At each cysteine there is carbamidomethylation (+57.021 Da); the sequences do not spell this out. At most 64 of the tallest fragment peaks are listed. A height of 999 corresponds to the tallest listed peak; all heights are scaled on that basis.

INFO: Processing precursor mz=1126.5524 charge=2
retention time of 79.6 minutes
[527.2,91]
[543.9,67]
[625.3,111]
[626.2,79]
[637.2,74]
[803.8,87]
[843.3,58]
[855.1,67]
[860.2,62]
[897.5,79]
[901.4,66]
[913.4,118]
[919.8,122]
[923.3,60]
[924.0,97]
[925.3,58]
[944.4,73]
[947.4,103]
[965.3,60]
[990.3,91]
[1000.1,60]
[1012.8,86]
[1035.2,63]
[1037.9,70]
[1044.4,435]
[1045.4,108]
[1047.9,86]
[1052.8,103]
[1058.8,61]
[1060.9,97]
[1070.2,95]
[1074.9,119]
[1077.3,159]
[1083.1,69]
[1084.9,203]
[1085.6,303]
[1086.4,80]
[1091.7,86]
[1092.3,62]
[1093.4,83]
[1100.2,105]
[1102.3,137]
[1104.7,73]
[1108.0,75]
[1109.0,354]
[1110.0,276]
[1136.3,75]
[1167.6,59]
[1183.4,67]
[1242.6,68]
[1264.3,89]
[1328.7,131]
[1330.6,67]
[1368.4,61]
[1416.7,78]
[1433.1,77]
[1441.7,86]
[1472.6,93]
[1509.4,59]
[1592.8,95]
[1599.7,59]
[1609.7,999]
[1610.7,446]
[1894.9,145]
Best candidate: NPFGQVPALQDGDLYVFESR
Certainty: 0.90
Chemical formula: C102H150N26O32 | Mass error: -0.3 ppm | Neutral mass: 2251.090 Da | Order not shown by the fragments: N1-F3, G4-Q5, P7-A8, G12-D13, L14-Y15, V16-R20
Peak labels: 527.2 = b5-NH3 | 625.3 = b6-H2O | 637.2 = y5 | 855.1 = y15++ | 913.4 = y7 | 947.4 = y17++ | 1052.8 = b10 | 1085.6 = y9 | 1086.4 = y9 M+1 | 1167.6 = b11 | 1183.4 = y10-NH3 | 1328.7 = y11 | 1441.7 = y12 | 1592.8 = y14-NH3 | 1609.7 = y14 | 1610.7 = y14 M+1

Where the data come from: Digestion was done with trypsin. Peptides were fragmented with CID. MS2 resolution: low (0.5 m/z tolerance).